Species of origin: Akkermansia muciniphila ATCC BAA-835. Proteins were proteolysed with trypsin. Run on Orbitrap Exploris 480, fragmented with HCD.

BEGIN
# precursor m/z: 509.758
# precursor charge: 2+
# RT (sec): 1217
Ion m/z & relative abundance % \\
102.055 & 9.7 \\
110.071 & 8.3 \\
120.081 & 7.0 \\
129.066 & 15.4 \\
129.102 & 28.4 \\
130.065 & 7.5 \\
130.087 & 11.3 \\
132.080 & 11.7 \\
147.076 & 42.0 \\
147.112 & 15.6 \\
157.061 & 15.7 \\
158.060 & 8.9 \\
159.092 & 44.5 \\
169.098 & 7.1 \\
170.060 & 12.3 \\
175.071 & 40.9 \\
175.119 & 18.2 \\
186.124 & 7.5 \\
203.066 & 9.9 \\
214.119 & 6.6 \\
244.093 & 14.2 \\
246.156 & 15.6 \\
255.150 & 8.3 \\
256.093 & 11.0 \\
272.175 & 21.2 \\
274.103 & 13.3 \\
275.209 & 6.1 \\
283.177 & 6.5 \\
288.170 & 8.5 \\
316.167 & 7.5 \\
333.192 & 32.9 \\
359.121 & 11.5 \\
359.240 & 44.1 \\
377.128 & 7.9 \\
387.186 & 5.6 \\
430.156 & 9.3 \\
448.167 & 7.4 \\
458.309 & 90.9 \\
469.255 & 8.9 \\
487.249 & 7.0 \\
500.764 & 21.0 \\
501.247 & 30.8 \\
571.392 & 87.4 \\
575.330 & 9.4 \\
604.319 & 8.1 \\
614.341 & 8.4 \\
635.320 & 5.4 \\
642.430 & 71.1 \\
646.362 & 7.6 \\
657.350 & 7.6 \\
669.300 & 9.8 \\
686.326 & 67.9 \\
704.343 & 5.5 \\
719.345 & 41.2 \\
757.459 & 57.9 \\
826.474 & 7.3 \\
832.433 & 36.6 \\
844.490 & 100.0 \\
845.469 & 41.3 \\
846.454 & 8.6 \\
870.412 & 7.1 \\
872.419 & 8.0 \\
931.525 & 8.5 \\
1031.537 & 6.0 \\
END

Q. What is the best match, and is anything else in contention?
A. WIDRDWK - very strong, 99%

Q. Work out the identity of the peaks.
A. 147.112 = y1; 333.192 = y2; 604.319 = y4; 719.345 = y5; 832.433 = y6; 686.326 = b5; 129.102 = y1-H2O; 130.087 = y1-NH3; 316.167 = y2-NH3; 669.300 = b5-NH3; 272.175 = a2; 501.247 = precursor-NH3++; 159.092 = W immonium
Probable second peptide in the scan: SSSDALVLAR [z=2] - 175.071 = b2; 175.119 = y1; 246.156 = y2; 359.240 = y3; 377.128 = b4; 448.167 = b5; 458.309 = y4; 571.392 = y5; 642.430 = y6; 757.459 = y7; 844.490 = y8; 931.525 = y9